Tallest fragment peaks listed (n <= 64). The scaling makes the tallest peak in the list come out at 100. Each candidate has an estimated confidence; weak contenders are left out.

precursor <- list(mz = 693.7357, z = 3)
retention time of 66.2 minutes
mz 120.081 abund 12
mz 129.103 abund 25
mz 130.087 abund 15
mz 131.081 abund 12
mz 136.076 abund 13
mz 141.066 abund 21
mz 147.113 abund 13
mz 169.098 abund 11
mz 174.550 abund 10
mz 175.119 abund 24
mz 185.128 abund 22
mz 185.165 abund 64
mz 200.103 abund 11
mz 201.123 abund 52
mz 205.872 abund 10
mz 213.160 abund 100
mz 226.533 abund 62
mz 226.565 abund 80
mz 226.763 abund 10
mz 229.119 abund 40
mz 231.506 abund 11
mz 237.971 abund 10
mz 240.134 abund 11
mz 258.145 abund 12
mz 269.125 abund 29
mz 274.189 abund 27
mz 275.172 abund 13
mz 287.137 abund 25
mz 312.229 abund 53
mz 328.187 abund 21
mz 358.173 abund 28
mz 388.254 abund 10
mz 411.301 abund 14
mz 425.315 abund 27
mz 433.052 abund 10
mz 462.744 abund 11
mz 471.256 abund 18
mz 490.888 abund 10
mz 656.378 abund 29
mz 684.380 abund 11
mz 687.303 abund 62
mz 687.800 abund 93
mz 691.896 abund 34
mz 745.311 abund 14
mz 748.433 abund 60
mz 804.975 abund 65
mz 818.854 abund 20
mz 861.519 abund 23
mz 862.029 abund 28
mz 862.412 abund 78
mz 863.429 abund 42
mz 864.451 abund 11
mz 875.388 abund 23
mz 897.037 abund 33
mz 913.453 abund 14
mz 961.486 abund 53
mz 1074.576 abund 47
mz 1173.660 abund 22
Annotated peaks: y1 +K = 147.113, y2 +Q = 275.172, y3 +I = 388.254, y11^2 = 656.378, y12^2 +A = 691.896, y13^2 +L = 748.433, y14^2 +I = 804.975, y15^2 +L = 861.519, y16^2 +A = 897.037, b3 +GTQ = 287.137, b4 +A = 358.173, b5 +L = 471.256, y1-H2O = 129.103, y1-NH3 = 130.087, y2-NH3 = 258.145, b2-H2O = 141.066, b3-H2O = 269.125, a2 = 131.081
What it could be:
1. GTQALILAPTRELAQQIQK (almost certain, 99%)
Mods: none
Chemical formula: C91H159N27O28
Monoisotopic mass: 2078.1848 Da
Mass error: +0.2 ppm
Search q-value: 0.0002
Neutral mass: 2078.185 Da
Residues whose order the peaks leave open: G1-Q3, P9-Q16

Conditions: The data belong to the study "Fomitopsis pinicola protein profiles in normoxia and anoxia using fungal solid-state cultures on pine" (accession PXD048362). Source species: Fomitopsis pinicola. The peptides result from digestion with trypsin. Instrument for these spectra: Orbitrap Exploris 480.